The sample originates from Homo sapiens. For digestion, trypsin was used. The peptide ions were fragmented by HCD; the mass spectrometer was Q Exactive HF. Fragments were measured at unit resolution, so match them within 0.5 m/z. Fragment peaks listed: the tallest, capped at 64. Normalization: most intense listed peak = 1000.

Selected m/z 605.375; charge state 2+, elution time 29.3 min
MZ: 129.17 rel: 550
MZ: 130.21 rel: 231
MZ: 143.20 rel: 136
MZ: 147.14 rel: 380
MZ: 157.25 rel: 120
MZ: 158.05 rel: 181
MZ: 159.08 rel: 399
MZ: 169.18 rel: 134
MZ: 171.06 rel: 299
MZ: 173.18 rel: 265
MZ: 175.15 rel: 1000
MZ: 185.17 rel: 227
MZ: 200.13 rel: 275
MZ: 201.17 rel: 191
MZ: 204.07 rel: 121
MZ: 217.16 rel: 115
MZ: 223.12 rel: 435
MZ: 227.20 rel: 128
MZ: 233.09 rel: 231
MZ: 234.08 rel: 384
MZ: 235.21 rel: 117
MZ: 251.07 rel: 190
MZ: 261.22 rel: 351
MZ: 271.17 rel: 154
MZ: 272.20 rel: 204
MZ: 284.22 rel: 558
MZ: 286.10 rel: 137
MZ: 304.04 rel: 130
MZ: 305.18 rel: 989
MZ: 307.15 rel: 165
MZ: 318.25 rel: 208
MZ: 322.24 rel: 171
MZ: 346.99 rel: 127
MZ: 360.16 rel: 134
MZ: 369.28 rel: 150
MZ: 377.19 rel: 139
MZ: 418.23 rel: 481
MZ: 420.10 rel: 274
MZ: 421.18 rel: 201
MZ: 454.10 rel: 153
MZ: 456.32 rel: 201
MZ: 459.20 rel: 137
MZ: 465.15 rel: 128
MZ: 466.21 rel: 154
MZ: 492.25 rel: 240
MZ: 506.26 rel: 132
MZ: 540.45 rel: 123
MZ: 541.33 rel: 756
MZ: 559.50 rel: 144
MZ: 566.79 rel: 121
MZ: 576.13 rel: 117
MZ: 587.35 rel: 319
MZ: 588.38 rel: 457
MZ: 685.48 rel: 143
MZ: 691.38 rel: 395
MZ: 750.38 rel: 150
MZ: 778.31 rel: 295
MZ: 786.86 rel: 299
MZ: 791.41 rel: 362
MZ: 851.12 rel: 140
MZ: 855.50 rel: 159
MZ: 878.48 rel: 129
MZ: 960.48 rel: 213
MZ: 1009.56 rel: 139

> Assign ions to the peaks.
129.17 y1-H2O, 147.14 y1, 159.08 immonium W, 200.13 b2, 217.16 y2-NH3, 234.08 y2, 271.17 a3, 456.32 y7++, 541.33 y9++, 588.38 y5, 750.38 b6

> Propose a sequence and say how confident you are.
KAVWHKLLSK (almost certain, 99%)